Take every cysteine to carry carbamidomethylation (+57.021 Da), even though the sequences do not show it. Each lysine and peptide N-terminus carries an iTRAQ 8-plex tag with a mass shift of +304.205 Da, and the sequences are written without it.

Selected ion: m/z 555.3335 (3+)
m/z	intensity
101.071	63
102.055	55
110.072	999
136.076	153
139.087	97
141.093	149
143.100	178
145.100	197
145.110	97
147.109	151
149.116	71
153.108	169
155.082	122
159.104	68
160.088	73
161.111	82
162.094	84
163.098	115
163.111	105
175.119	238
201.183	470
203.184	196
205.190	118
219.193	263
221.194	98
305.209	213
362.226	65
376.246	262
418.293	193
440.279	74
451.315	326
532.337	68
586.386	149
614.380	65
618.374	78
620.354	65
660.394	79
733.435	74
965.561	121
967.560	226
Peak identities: 451.32 y1 +K, 376.25 b1 +A, 586.39 b3 +PI, 362.23 b4++ +H, 102.06 immonium E, 110.07 immonium H
Rank 1: APIHFTIEK (95%)
Modified residues: only the fixed ones
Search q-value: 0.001
From protein: Platelet endothelial cell adhesion molecule (PECAM1, P16284)
Location: 159-167
Organism: Homo sapiens
Measured neutral mass: 1662.979 Da
Residues whose order the peaks leave open: P2-I3, F5-E8

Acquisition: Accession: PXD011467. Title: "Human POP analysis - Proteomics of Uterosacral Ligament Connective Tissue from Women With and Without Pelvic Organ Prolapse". The origin of the sample is Homo sapiens. Conditions of this sample: material: uterosacral ligament connective tissue. The sample was digested using trypsin. The spectra were recorded on Q Exactive.